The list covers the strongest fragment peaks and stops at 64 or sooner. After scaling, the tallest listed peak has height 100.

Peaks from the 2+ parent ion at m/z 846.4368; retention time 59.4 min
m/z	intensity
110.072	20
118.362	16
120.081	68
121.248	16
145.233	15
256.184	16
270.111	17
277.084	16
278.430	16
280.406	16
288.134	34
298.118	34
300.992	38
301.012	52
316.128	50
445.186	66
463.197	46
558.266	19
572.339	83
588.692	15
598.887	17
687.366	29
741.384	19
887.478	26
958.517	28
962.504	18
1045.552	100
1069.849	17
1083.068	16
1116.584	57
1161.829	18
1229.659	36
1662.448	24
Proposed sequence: EWFLASAK(+72.02)DPSAVAK
Match probability: 0.90
Modifications: lactylation on K8
Formula: C78H118N18O24
Monoisotopic mass: 1690.8566 Da
Mass error: +1.4 ppm
Explained intensity: 64%
Cleavages seen: 8 of 14
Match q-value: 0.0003
Assigned peaks:
110.072	20	unassigned
118.362	16	unassigned
120.081	68	immonium F
121.248	16	unassigned
145.233	15	unassigned
256.184	16	unassigned
270.111	17	unassigned
277.084	16	unassigned
278.430	16	unassigned
280.406	16	unassigned
288.134	34	a(2)
298.118	34	b(2)-H2O
300.992	38	unassigned
301.012	52	unassigned
316.128	50	b(2)
445.186	66	b(3)-H2O
463.197	46	b(3)
558.266	19	b(4)-H2O
572.339	83	y(6)
588.692	15	unassigned
598.887	17	unassigned
687.366	29	y(7)
741.384	19	unassigned
887.478	26	y(8)
958.517	28	y(9)
962.504	18	unassigned
1045.552	100	y(10)
1069.849	17	unassigned
1083.068	16	unassigned
1116.584	57	y(11)
1161.829	18	unassigned
1229.659	36	y(12)
1662.448	24	unassigned

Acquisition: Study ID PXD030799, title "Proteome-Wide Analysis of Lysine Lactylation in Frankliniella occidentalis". Taxonomy: Frankliniella sp. BIOUG14947-G11. Recorded for this sample: material: whole insect; extract: anti-lactyllysine immunoaffinity enrichment. The digesting enzyme was trypsin. Recorded with HCD fragmentation (instrument: Q Exactive HF).